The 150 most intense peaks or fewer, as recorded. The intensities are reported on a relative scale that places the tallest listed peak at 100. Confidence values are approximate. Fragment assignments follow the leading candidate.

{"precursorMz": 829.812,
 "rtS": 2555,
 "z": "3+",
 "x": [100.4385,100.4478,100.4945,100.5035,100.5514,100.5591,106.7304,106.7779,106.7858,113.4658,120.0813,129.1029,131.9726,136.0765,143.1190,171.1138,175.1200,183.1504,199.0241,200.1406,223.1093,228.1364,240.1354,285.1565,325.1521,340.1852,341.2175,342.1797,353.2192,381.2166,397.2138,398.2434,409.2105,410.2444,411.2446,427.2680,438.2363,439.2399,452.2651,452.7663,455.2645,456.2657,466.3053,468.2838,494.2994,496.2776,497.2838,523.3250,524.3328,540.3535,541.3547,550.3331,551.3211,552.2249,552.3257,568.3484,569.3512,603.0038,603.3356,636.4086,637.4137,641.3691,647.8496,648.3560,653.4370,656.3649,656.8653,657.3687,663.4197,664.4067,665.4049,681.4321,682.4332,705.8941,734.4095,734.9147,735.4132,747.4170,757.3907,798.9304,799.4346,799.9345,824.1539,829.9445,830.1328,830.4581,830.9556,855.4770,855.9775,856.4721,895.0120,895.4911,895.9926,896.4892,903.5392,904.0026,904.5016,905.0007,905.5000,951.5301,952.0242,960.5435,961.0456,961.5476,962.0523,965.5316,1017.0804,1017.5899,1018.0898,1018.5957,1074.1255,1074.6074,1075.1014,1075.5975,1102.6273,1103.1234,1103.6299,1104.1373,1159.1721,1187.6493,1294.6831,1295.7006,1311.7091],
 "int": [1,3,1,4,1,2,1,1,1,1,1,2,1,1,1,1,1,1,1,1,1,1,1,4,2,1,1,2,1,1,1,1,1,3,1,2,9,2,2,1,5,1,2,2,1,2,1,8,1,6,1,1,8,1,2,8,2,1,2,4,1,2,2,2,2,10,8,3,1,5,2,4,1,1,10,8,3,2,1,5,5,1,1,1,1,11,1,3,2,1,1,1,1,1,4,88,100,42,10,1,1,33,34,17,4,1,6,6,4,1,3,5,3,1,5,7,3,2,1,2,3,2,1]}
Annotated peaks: 136.08 -> immonium Y, 143.12 -> a2, 171.11 -> b2, 175.12 -> y1, 200.14 -> internal NI-CO, 228.14 -> internal NI, 285.16 -> internal LGN, 341.22 -> b4, 342.18 -> internal GLGN, 353.22 -> internal PLAA, 398.24 -> internal LGNI, 409.21 -> internal PPVD, 427.27 -> a5, 438.24 -> b5-NH3, 439.24 -> b5-NH3 isotope, 452.27 -> y8 2+, 452.77 -> y8 2+ isotope, 455.26 -> b5, 456.27 -> b5 isotope, 496.28 -> internal PIEGV, 497.28 -> internal PIEGV isotope, 540.35 -> a6, 541.35 -> a6 isotope, 550.33 -> b6-H2O, 551.32 -> b6-NH3, 552.33 -> b6-NH3 isotope, 568.35 -> b6, 569.35 -> b6 isotope, 647.85 -> y12-NH3 2+, 648.36 -> y12-NH3 2+ isotope, 653.44 -> a7, 656.36 -> y12 2+, 656.87 -> y12 2+ isotope, 657.37 -> y12 2+ 2nd isotope, 663.42 -> b7-H2O, 664.41 -> b7-NH3, 665.40 -> b7-NH3 isotope, 681.43 -> b7, 682.43 -> b7 isotope, 705.89 -> y13 2+, 734.41 -> y14 2+, 734.91 -> y14 2+ isotope, 735.41 -> y21 3+, 747.42 -> y7, 798.93 -> y15 2+, 799.43 -> y15 2+ isotope, 799.93 -> y15 2+ 2nd isotope, 855.48 -> y16 2+, 855.98 -> y16 2+ isotope, 856.47 -> y16 2+ 2nd isotope, 895.49 -> y17-NH3 2+, 895.99 -> y17-NH3 2+ isotope, 896.49 -> y17-NH3 2+ 2nd isotope, 904.00 -> y17 2+, 904.50 -> y17 2+ isotope, 905.00 -> y17 2+ 2nd isotope, 905.50 -> y17 2+ 3rd isotope, 951.53 -> y18-H2O 2+, 952.02 -> y18-NH3 2+, 960.54 -> y18 2+, 961.05 -> y18 2+ isotope, 961.55 -> y18 2+ 2nd isotope, 962.05 -> y18 2+ 3rd isotope, 1017.08 -> y19 2+, 1017.59 -> y19 2+ isotope, 1018.09 -> y19 2+ 2nd isotope, 1018.60 -> y19 2+ 3rd isotope, 1102.63 -> y21 2+, 1103.12 -> y21 2+ isotope, 1103.63 -> y21 2+ 2nd isotope, 1104.14 -> y21 2+ 3rd isotope, 1159.17 -> y22 2+, 1294.68 -> y12-NH3, 1311.71 -> y12
Putative peptide: LGLGNILPIEGVPPVDRPLAAYGR
Assignment confidence: very strong
Not ruled out: -
Formula: C114H187N31O31
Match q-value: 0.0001
From protein: Phosphopentomutase (deoB, A0A1M6I8C2)
Location: 53-76
Order taken from the database: L1-G2, P13-D16, P18-G23

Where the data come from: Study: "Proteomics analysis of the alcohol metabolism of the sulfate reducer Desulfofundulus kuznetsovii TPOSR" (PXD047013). Organism(s): Desulfofundulus sp. TPOSR. Experimental condition: strain: TPOSR (DSM 110707); genome: GCF_011393055.1; material: cells; treatment: lactate (20 mM) as electron donor; time: mid-exponential phase. The proteins underwent trypsin digestion. Acquisition: HCD on Orbitrap Exploris 480.